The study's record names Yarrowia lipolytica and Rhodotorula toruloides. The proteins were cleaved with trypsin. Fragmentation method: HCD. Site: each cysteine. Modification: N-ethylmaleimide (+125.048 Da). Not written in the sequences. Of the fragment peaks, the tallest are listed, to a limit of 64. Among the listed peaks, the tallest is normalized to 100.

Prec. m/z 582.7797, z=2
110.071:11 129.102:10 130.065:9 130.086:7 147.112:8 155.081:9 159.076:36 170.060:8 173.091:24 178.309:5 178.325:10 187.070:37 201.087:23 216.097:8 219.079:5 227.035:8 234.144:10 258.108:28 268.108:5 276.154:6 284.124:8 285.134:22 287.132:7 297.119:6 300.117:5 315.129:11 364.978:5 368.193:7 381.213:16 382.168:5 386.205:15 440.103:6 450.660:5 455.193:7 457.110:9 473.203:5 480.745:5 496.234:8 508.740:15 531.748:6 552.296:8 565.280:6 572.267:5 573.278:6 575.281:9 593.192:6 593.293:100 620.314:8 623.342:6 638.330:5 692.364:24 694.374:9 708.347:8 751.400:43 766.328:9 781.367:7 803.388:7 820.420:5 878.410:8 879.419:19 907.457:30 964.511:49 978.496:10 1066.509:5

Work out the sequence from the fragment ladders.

Precursor m/z = 582.7797, charge = 2+, neutral mass = 1163.545 Da.

y series | from C-terminus | start H2O + H+ (19.018):
y1 147.112: +128.094 = K
y2 234.144: +87.032 = S
y3 381.213: +147.069 = F
y4 496.234: +115.021 = D
y5 593.293: +97.059 = P
y6 692.364: +99.071 = V
y7 820.420: +128.056 = Q
y8 907.457: +87.037 = S
y9 978.496: +71.039 = A
Taking the last y ion from MH+ leaves 186.06 = perhaps A + D, or E + G (order unknown)

Beginning at a proton (1.007), read the b ions from the N-terminus:
b ion 187.070: +186.063 = perhaps W, or A + D, or E + G (order unknown)
b ion 258.108: +71.038 = A
b ion 473.203: +215.095 = perhaps N + T, or Q + S (order unknown)
b ion 572.267: +99.064 = V

Sequence with mass gaps: <gap 186.063>ASQVPDFSK.

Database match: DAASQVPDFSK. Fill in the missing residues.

The gap of 186.063 is DA, calculated 186.064.
Peptide mass: 1163.546 Da (calculated).

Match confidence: very strong, 99%
Peak identities: 129.102 [y1-H2O], 130.086 [y1-NH3], 147.112 [y1], 159.076 [a2], 187.070 [b2], 216.097 [int(SQ)], 234.144 [y2], 258.108 [b3], 381.213 [y3], 386.205 [int(ASQV)], 455.193 [b5-H2O], 473.203 [b5], 480.745 [y9-H2O 2+], 496.234 [y4], 572.267 [b6], 575.281 [y5-H2O], 593.293 [y5], 692.364 [y6], 766.328 [b8-H2O], 803.388 [y7-NH3], 820.420 [y7], 907.457 [y8], 978.496 [y9]